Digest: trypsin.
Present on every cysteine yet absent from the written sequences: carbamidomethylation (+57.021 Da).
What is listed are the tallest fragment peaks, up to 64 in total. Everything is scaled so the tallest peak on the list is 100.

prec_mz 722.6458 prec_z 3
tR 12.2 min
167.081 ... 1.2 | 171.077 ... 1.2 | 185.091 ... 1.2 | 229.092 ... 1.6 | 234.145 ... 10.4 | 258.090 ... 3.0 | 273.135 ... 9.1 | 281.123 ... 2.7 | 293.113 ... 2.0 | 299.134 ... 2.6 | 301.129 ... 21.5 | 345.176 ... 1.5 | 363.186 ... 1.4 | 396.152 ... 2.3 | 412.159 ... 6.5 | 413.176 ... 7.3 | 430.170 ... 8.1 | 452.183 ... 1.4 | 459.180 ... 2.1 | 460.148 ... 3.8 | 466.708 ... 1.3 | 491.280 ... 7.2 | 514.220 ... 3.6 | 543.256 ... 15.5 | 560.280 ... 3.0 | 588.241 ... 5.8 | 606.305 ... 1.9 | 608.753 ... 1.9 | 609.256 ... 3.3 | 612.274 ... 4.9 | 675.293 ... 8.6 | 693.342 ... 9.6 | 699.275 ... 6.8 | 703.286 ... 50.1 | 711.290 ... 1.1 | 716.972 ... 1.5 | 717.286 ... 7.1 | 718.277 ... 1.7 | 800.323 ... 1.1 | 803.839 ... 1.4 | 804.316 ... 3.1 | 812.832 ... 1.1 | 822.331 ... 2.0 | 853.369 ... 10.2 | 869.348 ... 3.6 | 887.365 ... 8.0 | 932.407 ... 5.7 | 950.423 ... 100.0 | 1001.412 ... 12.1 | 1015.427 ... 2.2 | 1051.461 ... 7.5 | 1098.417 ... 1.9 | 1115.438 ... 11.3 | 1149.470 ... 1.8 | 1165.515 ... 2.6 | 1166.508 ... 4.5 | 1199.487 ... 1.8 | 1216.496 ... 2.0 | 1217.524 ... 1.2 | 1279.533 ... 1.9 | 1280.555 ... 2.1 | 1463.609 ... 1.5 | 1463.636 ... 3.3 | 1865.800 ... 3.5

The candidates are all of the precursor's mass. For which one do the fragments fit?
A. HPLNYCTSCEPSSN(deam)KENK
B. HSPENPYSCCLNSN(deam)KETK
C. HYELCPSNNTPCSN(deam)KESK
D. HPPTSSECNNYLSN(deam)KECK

Choice C, HYELCPSNNTPCSN(deam)KESK. b and y ion matches: 1 for A, 1 for B, 20 for C and 0 for D.

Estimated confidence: 95%
Fragment matches: 950.423: y8; 703.286: b5; 301.129: b2; 543.256: b4; 1001.412: b8; 1115.438: b9; 234.145: y2; 853.369: y7; 693.342: y6; 273.135: a2; 675.293: y12-NH3²⁺; 430.170: b3; 887.365: b7; 1051.461: y9; 413.176: internal-PSNN; 491.280: y4; 717.286: internal-PCSN(deam)KE; 412.159: b3-H2O; 588.241: internal-PCSN(deam)K; 932.407: y8-H2O; 460.148: internal-PCSN(deam); 869.348: b7-H2O; 514.220: internal-PSNNT; 1865.800: y16; 1463.636: y13; 258.090: internal-CP; 281.123: internal-PSN-H2O; 299.134: internal-PSN; 1165.515: y10; 1216.496: b10; 293.113: internal-YE; 1098.417: b9-NH3; 606.305: y5; 608.753: b10²⁺; 1199.487: b10-NH3; 229.092: internal-NN; 716.972: precursor-NH3³⁺; 345.176: y3-H2O; 363.186: y3; 466.708: y8-H2O²⁺; 185.091: internal-PS; 167.081: internal-PS-H2O